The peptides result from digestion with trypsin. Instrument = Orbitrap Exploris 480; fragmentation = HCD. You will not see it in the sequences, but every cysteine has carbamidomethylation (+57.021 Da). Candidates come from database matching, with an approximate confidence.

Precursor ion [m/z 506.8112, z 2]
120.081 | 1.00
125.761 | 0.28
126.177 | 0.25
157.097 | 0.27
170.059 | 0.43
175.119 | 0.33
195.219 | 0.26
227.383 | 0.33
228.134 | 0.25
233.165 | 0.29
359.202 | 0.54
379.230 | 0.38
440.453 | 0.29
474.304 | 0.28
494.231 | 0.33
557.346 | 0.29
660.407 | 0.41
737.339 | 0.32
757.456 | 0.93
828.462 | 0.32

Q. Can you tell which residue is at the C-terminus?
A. Arginine [R].

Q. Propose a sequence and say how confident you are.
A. VGVPSVLVSR
Confidence: confident, 99%
Lower-ranked matches: none

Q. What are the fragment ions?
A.
  757.46 y7
  660.41 y6
  379.23 y7++
  175.12 y1
  474.30 y4
  157.10 b2

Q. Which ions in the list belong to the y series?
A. y1, y4, y6 and y7.